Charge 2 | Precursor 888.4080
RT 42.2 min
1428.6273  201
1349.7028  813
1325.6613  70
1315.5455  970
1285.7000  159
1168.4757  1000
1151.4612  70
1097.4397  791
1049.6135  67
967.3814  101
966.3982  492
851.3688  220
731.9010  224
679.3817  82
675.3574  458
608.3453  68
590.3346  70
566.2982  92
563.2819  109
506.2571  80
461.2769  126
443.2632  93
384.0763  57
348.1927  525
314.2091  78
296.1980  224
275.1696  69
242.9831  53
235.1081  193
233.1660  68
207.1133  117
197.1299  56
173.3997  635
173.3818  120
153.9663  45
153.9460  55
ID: SFLLFAMDC(+57.02)QGGSSGAK
Assignment confidence: 99%
PTMs: carbamidomethylation on C9; Theoretical neutral mass: 1774.8018 Da; Mass error: -0.2 ppm; Intensity explained: 60%; Bond coverage: 10 of 16; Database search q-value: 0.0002; Protein match: DUF4232 domain-containing protein (FEAC_09000, A0A0D8FWI2); Position in protein: 74-90; Organism: Ferrimicrobium acidiphilum; Neutral mass: 1774.801 Da; Order taken from the database: S1-F2, C9-Q10, G12-S14, G15-K17
Labelled peaks: 207.1133 -> a2+, 235.1081 -> b2+, 275.1696 -> y3+, 348.1927 -> b3+, 443.2632 -> b4-H2O+, 461.2769 -> b4+, 506.2571 -> y6+, 563.2819 -> y7+, 590.3346 -> b5-H2O+, 608.3453 -> b5+, 679.3817 -> b6+, 851.3688 -> y9+, 966.3982 -> y10+, 1097.4397 -> y11+, 1168.4757 -> y12+, 1315.5455 -> y13+, 1428.6273 -> y14+

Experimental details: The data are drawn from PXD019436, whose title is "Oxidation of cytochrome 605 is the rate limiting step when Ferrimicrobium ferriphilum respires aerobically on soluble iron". Material from Ferrimicrobium acidiphilum DSM 19497 was analysed. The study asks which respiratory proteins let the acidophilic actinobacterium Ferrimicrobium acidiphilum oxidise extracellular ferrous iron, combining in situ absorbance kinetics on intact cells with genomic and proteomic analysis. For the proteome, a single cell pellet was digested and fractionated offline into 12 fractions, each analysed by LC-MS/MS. The sample: run type: fraction series; strain: DSM 19497; material: cells; fraction: basic reverse phase fraction 03. Proteins were cut into peptides with trypsin. MS/MS on Orbitrap Fusion, fragmentation by HCD.